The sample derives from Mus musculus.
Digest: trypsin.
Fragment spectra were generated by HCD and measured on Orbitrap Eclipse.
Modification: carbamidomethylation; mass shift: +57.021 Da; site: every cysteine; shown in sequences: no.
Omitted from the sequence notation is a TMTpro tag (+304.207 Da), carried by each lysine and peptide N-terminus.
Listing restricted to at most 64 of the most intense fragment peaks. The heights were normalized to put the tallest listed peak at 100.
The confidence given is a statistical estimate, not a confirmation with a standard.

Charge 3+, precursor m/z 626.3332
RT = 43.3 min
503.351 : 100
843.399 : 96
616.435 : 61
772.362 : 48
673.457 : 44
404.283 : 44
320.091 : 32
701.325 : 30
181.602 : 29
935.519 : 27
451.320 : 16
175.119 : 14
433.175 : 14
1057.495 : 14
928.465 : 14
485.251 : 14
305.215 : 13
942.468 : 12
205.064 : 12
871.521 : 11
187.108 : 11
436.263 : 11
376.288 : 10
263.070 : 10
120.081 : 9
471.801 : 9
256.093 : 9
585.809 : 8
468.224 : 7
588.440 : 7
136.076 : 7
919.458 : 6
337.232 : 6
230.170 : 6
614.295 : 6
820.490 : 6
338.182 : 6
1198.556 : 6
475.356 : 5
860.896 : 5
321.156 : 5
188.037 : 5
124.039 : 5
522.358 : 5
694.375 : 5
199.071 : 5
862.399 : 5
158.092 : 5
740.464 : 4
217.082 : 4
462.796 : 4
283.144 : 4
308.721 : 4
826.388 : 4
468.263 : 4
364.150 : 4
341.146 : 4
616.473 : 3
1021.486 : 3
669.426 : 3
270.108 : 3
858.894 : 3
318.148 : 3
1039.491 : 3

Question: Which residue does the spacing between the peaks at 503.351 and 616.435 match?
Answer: Measured gap 113.084 versus residue mass 113.084: a match to leucine or isoleucine (L/I).

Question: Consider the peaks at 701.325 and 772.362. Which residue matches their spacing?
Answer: Delta = 71.037; match: alanine (A) (residue mass 71.037).

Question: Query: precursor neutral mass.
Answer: Taking the proton mass 1.00728 off the m/z and then multiplying by 3 gives 1875.978 Da.

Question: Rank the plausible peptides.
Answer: VVIGM(ox)DVAASEFYR, 99%

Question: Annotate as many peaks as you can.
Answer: 120.081 [immonium F]; 136.076 [immonium Y]; 158.092 [y1-NH3]; 175.119 [y1]; 199.071 [int SE-H2O]; 205.064 [int GM(ox)]; 217.082 [int SE]; 263.070 [int M(ox)D]; 305.215 [tag ion]; 318.148 [int IGM(ox)]; 320.091 [int GM(ox)D]; 321.156 [y2-NH3]; 338.182 [y2]; 364.150 [int SEF]; 376.288 [a1]; 404.283 [b1]; 433.175 [int IGM(ox)D]; 468.224 [y3-NH3]; 475.356 [a2]; 485.251 [y3]; 503.351 [b2]; 588.440 [a3]; 614.295 [y4]; 616.435 [b3]; 673.457 [b4]; 701.325 [y5]; 772.362 [y6]; 820.490 [b5]; 843.399 [y7]; 871.521 [b6-CH4SO]; 935.519 [b6]; 942.468 [y8]; 1039.491 [y9-H2O]; 1057.495 [y9]

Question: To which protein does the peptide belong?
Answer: Alpha-enolase (Eno1, P17182), residues 240 to 253; the same sequence is also encoded elsewhere (other genes: 1).